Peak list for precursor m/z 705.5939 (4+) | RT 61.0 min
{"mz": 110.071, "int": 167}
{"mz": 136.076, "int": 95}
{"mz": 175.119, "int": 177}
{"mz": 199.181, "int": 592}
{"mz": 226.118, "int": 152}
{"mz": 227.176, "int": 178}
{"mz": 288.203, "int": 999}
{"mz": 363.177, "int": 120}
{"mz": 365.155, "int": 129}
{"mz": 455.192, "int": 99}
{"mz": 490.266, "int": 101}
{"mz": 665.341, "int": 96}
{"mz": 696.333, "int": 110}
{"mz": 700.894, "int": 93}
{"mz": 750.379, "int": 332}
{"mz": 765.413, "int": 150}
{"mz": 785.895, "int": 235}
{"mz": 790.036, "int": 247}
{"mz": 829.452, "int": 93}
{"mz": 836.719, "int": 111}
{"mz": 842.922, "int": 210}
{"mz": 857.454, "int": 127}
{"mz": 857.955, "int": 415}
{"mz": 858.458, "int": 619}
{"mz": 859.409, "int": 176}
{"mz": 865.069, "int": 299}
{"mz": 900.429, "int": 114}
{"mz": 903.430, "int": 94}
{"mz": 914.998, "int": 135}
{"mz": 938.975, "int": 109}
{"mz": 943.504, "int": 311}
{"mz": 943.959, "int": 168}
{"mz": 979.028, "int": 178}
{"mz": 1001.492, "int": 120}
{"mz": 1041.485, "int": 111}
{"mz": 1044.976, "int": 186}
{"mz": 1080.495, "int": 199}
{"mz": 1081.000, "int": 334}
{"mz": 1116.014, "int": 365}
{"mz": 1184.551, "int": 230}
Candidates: {"LLPQHAASDSDNAGNPRDDELLSDIR": "99%"}
PTMs: none
Elemental formula: C116H187N37O45
Calculated monoisotopic mass: 2818.3482 Da
Precursor error: -0.6 ppm
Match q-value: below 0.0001
Protein match: Transmembrane protein (TGME49_289880, S8GHQ1)
Residues the ladder does not order: P3-Q4, S8-D9, G14-L22, S23-D24
Ion assignments:
288.203,y2
199.181,a2
1116.014,y21²⁺
1081.000,y20²⁺ isotope
750.379,y13²⁺
865.069,y24³⁺
790.036,y22³⁺
785.895,y14²⁺
1184.551,y22²⁺
842.922,y15²⁺
1080.495,y20²⁺
1044.976,y19²⁺
227.176,b2
175.119,y1
943.959,y17²⁺
110.071,Imm-H
226.118,internal PQ
363.177,internal PQH
900.429,y16²⁺
490.266,y4

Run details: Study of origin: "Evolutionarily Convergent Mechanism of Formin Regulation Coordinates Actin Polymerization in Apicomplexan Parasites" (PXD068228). Sample from Toxoplasma gondii ME49. Digest: trypsin. The measurements were made on Orbitrap Eclipse.